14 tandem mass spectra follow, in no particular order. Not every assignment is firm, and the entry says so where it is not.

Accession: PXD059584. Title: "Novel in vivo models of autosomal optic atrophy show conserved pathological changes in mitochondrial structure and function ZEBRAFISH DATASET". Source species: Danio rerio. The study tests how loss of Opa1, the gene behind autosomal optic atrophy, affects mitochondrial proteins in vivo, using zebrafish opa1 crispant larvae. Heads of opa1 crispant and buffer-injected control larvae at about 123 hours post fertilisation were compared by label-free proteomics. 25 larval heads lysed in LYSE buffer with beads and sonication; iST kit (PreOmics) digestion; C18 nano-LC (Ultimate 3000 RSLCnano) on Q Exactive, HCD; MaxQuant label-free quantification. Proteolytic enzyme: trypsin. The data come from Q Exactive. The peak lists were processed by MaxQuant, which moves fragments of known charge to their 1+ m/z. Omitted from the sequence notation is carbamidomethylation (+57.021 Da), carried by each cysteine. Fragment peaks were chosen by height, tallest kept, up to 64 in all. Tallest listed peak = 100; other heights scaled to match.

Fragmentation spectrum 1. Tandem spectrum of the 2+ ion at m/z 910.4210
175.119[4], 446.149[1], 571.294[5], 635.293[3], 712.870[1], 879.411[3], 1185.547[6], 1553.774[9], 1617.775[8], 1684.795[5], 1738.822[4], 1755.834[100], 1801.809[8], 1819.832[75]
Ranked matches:
1. SDENIRQLNDM[+15.9949]NAQR, 0.90
Modifications: oxidation on M11; Formula: C70H118N26O29S; Bond coverage: 4 of 14
Peak identities:
y1	175.119
b4	446.149
y5-CH4SO	571.294
y5	635.293
b10	1185.547
y13-CH4SO	1553.774
y13	1617.775
p	1819.832

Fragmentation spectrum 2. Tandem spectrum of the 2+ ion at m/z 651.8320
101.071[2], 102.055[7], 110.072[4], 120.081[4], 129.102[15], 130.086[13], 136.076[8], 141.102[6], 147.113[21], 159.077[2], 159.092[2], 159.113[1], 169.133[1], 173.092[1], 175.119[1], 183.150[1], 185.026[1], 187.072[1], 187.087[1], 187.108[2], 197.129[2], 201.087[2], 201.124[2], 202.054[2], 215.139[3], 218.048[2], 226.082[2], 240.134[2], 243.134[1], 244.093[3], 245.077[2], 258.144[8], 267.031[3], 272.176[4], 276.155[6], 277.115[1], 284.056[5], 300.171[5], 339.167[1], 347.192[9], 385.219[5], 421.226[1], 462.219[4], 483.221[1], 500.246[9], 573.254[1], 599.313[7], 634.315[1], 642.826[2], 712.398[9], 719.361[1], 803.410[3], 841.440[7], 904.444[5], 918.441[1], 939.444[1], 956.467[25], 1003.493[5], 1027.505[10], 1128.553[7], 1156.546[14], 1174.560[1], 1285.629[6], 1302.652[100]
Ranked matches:
1. RLDDVLEDAEK, 0.99
Modifications: none; Formula: C54H91N15O22; Bond coverage: 8 of 10
Peak identities:
immonium E	102.055
y1-H2O	129.102
y1-NH3	130.086
y1	147.113
int. DA-CO	159.077
int. AE-CO	173.092
int. DA	187.072
int. AE	201.087
int. LE-CO	215.139
int. LE	243.134
int. ED	245.077
y2-H2O	258.144
y2	276.155
y3	347.192
b3	385.219
b7++	421.226
y4	462.219
b4-NH3	483.221
b4	500.246
y5-H2O	573.254
b5	599.313
p-H2O++	642.826
b6	712.398
y7	803.410
b7	841.440
y8	918.441
b8-NH3	939.444
b8	956.467
b9	1027.505
a10	1128.553
b10	1156.546
p	1302.652

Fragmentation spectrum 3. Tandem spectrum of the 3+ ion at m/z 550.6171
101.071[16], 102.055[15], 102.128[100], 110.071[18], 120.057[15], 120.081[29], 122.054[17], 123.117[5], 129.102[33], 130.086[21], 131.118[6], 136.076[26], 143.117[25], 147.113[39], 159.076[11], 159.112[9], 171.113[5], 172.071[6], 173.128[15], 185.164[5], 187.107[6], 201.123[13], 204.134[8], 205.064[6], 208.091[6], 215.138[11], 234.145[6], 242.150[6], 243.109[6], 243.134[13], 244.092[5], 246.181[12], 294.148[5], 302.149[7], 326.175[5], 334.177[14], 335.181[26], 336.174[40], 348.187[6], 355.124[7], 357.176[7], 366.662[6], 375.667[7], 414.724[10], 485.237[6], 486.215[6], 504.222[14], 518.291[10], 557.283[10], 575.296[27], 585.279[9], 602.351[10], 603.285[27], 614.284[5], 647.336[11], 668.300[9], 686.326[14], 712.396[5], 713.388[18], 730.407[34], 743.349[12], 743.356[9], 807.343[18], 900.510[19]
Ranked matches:
1. ERM[+15.9949]AVM[+15.9949]GIQNEIVK, 0.99
Modifications: oxidation on M3 and oxidation on M6; Formula: C68H120N20O23S2; Bond coverage: 8 of 13
Peak identities:
immonium Q	101.071
a1	102.055
y1-H2O	129.102
y1-NH3	130.086
y1	147.113
b3-H2O++	208.091
y2	246.181
b5++	302.149
int. NEI	357.176
b6-H2O++	366.662
b6++	375.667
int. IQNE	485.237
b4-H2O	486.215
b4	504.222
a5	575.296
b5-H2O	585.279
y5	602.351
b5	603.285
b6-CH4SO	686.326
y6-H2O	712.396
y6-NH3	713.388
y6	730.407
b7-CH4SO	743.349
b13-H2O++	743.356
b7	807.343
y8	900.510

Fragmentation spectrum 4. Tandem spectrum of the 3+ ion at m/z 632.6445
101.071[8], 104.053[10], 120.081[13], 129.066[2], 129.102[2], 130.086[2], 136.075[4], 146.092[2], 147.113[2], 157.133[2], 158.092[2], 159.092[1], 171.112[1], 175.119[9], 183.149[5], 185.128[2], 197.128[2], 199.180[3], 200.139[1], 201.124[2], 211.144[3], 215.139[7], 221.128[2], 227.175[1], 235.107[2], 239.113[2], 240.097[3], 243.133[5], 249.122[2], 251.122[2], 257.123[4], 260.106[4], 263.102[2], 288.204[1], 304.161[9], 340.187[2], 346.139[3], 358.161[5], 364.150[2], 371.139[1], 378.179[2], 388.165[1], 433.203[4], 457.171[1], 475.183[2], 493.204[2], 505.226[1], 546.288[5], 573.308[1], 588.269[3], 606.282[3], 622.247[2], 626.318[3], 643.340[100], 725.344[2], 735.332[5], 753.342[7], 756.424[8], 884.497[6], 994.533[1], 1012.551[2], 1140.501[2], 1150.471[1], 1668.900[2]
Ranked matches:
1. LEDFTFMQQIPLEER, 0.99
Modifications: none; Formula: C85H130N20O27S; Bond coverage: 11 of 14
Peak identities:
immonium Q	101.071
immonium M	104.053
immonium F	120.081
y1-NH3	158.092
y1	175.119
int. IP-CO	183.149
int. IP	211.144
a2	215.139
int. FT-CO	221.128
int. DF-CO	235.107
b2	243.133
int. FT	249.122
int. QQ	257.123
int. MQ	260.106
int. DF	263.102
y2	304.161
int. PLE	340.187
int. DFT-H2O	346.139
b3	358.161
int. DFT	364.150
int. MQQ	388.165
y3	433.203
b4	505.226
y4	546.288
b5-H2O	588.269
b5	606.282
y5-NH3	626.318
y5	643.340
a6	725.344
b6-H2O	735.332
b6	753.342
y6	756.424
y8-H2O	994.533
b9	1140.501

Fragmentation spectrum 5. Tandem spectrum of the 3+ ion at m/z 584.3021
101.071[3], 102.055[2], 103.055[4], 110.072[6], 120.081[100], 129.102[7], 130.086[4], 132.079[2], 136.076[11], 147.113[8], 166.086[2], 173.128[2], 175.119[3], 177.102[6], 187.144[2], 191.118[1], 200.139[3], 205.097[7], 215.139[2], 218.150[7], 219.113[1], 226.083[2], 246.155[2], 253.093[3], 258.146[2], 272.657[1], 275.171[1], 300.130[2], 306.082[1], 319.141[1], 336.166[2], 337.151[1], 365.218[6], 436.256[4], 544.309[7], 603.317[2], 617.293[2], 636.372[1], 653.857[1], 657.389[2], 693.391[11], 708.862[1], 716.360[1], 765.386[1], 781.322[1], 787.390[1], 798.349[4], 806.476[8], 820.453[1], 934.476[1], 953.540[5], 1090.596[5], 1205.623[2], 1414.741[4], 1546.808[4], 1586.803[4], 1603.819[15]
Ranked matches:
1. FGNQVDHFLGSLAFAK, 0.99
Modifications: none; Formula: C82H119N21O22; Bond coverage: 14 of 15
Peak identities:
immonium Q	101.071
immonium H	110.072
immonium F	120.081
y1-H2O	129.102
y1-NH3	130.086
y1	147.113
a2	177.102
int. AF-CO	191.118
y2-H2O	200.139
b2	205.097
y2	218.150
int. AF	219.113
int. DH	253.093
int. LGS	258.146
y5++	275.171
int. GNQ	300.130
b3	319.141
y3	365.218
y4	436.256
y11++	603.317
y6	636.372
y7	693.391
y14-NH3++	765.386
b7-NH3	781.322
b7	798.349
y8	806.476
y9	953.540
y10	1090.596
y11	1205.623
y13-H2O	1414.741
y14	1546.808
y15	1603.819

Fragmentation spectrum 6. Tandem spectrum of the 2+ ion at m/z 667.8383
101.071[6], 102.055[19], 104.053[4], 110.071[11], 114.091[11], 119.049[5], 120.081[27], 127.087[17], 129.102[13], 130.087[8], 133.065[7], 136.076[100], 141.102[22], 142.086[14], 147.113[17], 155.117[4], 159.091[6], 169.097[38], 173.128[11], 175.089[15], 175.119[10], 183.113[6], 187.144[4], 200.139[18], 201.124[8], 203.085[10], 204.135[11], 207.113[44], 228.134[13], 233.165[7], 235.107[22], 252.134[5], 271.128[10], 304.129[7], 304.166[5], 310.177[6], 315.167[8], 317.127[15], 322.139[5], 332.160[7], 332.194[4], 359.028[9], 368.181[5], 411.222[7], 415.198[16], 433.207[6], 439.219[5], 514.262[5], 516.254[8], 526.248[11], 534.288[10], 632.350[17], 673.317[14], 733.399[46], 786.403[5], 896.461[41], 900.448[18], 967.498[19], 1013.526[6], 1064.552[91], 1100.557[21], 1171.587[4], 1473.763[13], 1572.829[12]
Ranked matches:
1. YASLNLFDTYK, 0.90
Modifications: none; Formula: C63H91N13O19; Bond coverage: 10 of 10
Peak identities:
immonium F	120.081
y1-H2O	129.102
y1-NH3	130.087
immonium Y	136.076
y1	147.113
a2	207.113
b2	235.107
b3-H2O	304.129
y2	310.177
int. SLN	315.167
b3	322.139
y3	411.222
y4	526.248
y5	673.317
y6	786.403
y7	900.448
y8	1013.526
y9	1100.557
y10	1171.587

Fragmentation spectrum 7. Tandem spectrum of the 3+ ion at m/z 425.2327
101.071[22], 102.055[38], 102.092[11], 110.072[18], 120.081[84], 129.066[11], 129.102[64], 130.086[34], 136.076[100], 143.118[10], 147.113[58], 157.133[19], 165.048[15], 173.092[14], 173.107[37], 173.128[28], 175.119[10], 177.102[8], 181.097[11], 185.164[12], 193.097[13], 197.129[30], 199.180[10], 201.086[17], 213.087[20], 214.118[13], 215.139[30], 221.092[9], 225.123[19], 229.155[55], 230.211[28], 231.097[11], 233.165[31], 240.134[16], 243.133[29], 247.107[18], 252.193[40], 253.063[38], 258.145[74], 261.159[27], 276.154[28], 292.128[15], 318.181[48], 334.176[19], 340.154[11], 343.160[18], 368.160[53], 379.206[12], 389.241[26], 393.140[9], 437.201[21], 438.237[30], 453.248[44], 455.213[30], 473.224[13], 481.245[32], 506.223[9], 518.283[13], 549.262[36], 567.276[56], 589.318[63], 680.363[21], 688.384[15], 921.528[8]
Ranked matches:
1. IFGYLLEYQK, 0.50
2. IFGYLIEYQK, 0.50
The I/L forms fit the peaks equally well.
Peak identities (best match):
immonium Q	101.071
immonium E	102.055
immonium F	120.081
y1-H2O	129.102
y1-NH3	130.086
immonium Y	136.076
y1	147.113
a2	233.165
y2-NH3	258.145
b2	261.159
b3	318.181
int. GYL	334.176
int. FGY	368.160
y3	438.237
a4	453.248
b4	481.245
y4-H2O	549.262
y4	567.276
y5	680.363

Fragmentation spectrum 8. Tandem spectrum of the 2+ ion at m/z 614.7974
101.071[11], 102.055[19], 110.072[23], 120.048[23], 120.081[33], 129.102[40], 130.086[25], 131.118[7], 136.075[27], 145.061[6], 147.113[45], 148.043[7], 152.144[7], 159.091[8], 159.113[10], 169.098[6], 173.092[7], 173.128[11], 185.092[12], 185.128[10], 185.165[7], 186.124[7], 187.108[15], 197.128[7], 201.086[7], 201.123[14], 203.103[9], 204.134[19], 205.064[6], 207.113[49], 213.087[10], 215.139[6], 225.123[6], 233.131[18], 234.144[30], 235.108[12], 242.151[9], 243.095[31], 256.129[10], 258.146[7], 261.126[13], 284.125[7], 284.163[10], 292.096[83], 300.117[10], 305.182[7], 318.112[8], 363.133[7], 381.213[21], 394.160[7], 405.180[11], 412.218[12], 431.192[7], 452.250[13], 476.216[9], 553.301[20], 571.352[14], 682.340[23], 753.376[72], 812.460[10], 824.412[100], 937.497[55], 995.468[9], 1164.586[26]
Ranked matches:
1. SGM[+15.9949]LAAETAFSK, 0.99
Modifications: oxidation on M3; Formula: C52H85N13O19S; Bond coverage: 10 of 11
Peak identities:
immonium E	102.055
immonium F	120.081
y1-H2O	129.102
y1-NH3	130.086
b2	145.061
y1	147.113
int. TA	173.092
int. LA	185.128
int. AE	201.086
int. GM[+15.9949]	205.064
int. FS-CO	207.113
int. M[+15.9949]L-CO	233.131
y2	234.144
int. FS	235.108
int. M[+15.9949]L	261.126
b3	292.096
y3	381.213
b4	405.180
b5-CH4SO	412.218
y4	452.250
b5	476.216
y5	553.301
y6	682.340
y7	753.376
y8	824.412
y9	937.497

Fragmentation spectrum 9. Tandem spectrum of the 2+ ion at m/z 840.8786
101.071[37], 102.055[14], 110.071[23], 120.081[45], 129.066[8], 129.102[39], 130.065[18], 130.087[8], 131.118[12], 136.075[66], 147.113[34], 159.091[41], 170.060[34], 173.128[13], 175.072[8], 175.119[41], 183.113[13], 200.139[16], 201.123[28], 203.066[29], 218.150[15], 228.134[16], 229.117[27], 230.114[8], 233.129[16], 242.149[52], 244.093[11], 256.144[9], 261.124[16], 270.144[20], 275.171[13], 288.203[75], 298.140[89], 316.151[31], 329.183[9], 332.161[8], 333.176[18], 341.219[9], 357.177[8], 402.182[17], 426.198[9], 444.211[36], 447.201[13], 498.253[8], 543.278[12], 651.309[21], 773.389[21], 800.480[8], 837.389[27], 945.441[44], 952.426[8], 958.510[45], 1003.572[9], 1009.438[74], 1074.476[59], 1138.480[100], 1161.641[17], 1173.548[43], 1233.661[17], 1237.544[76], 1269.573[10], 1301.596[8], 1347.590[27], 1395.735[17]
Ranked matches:
1. DSLQVEGDWTM[+15.9949]DIR, 0.99
Modifications: oxidation on M11; Formula: C70H109N19O27S; Bond coverage: 10 of 13
Peak identities:
immonium Q	101.071
immonium E	102.055
immonium W	159.091
int. SL-CO	173.128
a2	175.072
y1	175.119
int. SL-H2O	183.113
int. QV-CO	200.139
int. SL	201.123
b2	203.066
int. QV	228.134
int. VE	229.117
int. LQ	242.149
y2	288.203
b3-H2O	298.140
b3	316.151
int. SLQ	329.183
int. LQV	341.219
int. QVE	357.177
b4-H2O	426.198
b4	444.211
b5	543.278
y5	651.309
y6-CH4SO	773.389
y6	837.389
y8-CH4SO	945.441
y7	952.426
y8	1009.438
y9	1138.480
y10-CH4SO	1173.548
y10	1237.544
y11-H2O	1347.590

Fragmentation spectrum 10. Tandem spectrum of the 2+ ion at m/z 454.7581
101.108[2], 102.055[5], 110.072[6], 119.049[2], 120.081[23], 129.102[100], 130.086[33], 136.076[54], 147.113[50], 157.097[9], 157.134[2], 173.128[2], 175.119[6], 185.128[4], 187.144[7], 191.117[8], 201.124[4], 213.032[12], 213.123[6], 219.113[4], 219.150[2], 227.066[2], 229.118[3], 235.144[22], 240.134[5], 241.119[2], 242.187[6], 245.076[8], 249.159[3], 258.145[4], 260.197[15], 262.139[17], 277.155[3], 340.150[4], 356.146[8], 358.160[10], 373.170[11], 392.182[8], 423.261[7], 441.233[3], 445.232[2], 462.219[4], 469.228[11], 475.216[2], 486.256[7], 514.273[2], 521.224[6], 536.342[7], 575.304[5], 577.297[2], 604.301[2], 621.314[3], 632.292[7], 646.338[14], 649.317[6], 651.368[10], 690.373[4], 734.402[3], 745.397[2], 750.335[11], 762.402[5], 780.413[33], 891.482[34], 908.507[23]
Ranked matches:
1. KEDLYLK, 0.90
Modifications: none; Formula: C42H69N9O13; Bond coverage: 6 of 6
Peak identities:
a1	101.108
immonium E	102.055
y1-H2O	129.102
y1-NH3	130.086
immonium Y	136.076
y1	147.113
int. DL-CO	201.124
int. ED-H2O	227.066
int. DL	229.118
b2-H2O	240.134
b2-NH3	241.119
y2-H2O	242.187
int. ED	245.076
int. LY-CO	249.159
b2	258.145
y2	260.197
int. LY	277.155
int. EDL-H2O	340.150
b3-NH3	356.146
int. EDL	358.160
b3	373.170
int. DLY	392.182
y3	423.261
b4-NH3	469.228
b4	486.256
int. EDLY	521.224
y4	536.342
b5-NH3	632.292
b5	649.317
y5	651.368
a6	734.402
b6	762.402
y6	780.413
p	908.507

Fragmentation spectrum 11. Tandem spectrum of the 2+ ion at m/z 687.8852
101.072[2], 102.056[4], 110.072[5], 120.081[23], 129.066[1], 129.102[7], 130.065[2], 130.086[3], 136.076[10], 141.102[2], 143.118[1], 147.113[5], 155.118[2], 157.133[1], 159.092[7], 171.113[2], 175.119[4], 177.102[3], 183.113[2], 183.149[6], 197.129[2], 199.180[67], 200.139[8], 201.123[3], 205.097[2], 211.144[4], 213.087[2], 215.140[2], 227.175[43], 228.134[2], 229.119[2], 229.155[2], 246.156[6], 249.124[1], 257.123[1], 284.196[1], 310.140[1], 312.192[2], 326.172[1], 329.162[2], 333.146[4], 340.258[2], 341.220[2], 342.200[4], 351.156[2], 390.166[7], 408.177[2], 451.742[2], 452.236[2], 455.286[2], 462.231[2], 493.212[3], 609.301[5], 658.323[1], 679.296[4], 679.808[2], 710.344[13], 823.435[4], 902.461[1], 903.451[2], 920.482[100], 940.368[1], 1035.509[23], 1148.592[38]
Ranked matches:
1. IILDPLTFSEAR, 0.99
Modifications: none; Formula: C63H103N15O19; Bond coverage: 9 of 11
Peak identities:
immonium E	102.056
immonium F	120.081
y1	175.119
int. PL-CO	183.149
int. LT-H2O	197.129
a2	199.180
int. LD-CO	201.123
int. PL	211.144
int. DP	213.087
int. LT	215.140
b2	227.175
int. LD	229.119
y2	246.156
int. TF	249.124
int. PLT	312.192
int. LDP	326.172
b3	340.258
int. ILD	342.200
y8-H2O++	451.742
y8-NH3++	452.236
b4	455.286
y4	462.231
y5	609.301
y6	710.344
y7	823.435
y8-NH3	903.451
y8	920.482
y9	1035.509
y10	1148.592

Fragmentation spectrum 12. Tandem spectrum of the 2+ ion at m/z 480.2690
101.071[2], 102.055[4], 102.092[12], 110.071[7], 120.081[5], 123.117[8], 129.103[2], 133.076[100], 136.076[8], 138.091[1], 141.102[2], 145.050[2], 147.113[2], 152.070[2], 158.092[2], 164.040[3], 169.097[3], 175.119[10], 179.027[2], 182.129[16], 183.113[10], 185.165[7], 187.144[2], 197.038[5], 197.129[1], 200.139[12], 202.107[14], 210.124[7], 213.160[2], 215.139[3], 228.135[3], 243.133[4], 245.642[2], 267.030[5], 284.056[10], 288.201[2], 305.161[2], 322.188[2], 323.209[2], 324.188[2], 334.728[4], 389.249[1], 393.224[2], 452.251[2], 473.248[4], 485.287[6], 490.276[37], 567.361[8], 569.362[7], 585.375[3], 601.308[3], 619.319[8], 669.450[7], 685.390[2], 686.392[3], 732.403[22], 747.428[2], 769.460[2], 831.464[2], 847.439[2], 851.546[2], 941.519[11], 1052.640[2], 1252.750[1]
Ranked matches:
1. QVLEPAFR, 0.99
Modifications: none; Formula: C44H70N12O12; Bond coverage: 7 of 7
Peak identities:
a1	101.071
immonium E	102.055
immonium F	120.081
y1-NH3	158.092
y1	175.119
a2	200.139
b2-H2O	210.124
b2	228.135
y4++	245.642
y2-NH3	305.161
y2	322.188
b3-H2O	323.209
b3-NH3	324.188
y3	393.224
b4-H2O	452.251
y4-NH3	473.248
y4	490.276
y5-H2O	601.308
y5	619.319
y6	732.403
y7	831.464

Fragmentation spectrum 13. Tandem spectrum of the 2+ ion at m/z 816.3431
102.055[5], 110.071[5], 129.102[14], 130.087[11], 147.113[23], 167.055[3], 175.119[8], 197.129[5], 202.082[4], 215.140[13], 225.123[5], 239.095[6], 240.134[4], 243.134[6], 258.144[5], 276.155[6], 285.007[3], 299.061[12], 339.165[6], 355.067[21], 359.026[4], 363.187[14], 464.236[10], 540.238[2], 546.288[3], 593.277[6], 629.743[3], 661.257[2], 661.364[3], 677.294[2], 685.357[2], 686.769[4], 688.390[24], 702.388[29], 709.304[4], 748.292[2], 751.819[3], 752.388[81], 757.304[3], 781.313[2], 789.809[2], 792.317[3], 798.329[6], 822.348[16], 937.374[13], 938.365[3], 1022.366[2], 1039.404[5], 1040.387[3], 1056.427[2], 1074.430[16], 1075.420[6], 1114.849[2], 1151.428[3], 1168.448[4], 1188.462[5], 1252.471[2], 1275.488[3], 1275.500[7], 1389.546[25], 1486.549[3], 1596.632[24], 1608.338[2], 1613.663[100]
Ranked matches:
1. ELNSNHDGGDETSEK, 0.99
Modifications: none; Formula: C63H98N20O31; Bond coverage: 11 of 14
Peak identities:
a1	102.055
immonium H	110.071
y1-H2O	129.102
y1-NH3	130.087
y1	147.113
a2	215.140
b2-H2O	225.123
b2	243.134
y2-H2O	258.144
y2	276.155
b3-H2O	339.165
y3	363.187
y4	464.236
b5-H2O	540.238
y5	593.277
y12-NH3++	629.743
b6-H2O	677.294
y13-NH3++	686.769
y7-NH3	748.292
y14++	751.819
b7-H2O	792.317
y8	822.348
y9	937.374
b10	1039.404
y10-H2O	1056.427
y10	1074.430
b11-NH3	1151.428
b11	1168.448
b12-NH3	1252.471
y12	1275.500
y13	1389.546

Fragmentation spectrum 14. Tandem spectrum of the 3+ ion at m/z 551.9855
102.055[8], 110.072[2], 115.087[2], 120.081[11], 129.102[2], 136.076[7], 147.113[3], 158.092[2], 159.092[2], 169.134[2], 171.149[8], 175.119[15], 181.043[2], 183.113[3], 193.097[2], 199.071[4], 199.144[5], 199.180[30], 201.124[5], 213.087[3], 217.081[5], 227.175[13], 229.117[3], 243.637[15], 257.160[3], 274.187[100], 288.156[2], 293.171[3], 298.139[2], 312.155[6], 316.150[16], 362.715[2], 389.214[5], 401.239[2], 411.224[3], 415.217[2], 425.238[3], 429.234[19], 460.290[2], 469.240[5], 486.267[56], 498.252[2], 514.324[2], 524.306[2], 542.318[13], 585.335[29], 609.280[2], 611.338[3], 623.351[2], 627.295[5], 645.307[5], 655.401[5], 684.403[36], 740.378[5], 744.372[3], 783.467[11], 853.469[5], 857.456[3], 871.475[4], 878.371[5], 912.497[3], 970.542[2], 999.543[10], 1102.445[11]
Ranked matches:
1. LISDILSEVVVPDVR, 0.99
Modifications: none; Formula: C74H128N18O24; Bond coverage: 11 of 14
Peak identities:
immonium E	102.055
y1-NH3	158.092
int. VV-CO	171.149
y1	175.119
int. IS-H2O	183.113
int. SE-H2O	199.071
int. VV	199.144
a2	199.180
int. IS	201.124
int. PD	213.087
int. SE	217.081
b2	227.175
int. DI	229.117
y4++	243.637
y2-NH3	257.160
y2	274.187
y5++	293.171
int. ISD-H2O	298.139
int. VPD	312.155
int. ISD	316.150
y3	389.214
a4	401.239
b4-H2O	411.224
int. SEVV	415.217
b4	429.234
y4-NH3	469.240
y4	486.267
a5	514.324
b5-H2O	524.306
b5	542.318
y5	585.335
b6	655.401
y6	684.403
y7	783.467
b8-H2O	853.469
b8	871.475
b9	970.542
y9	999.543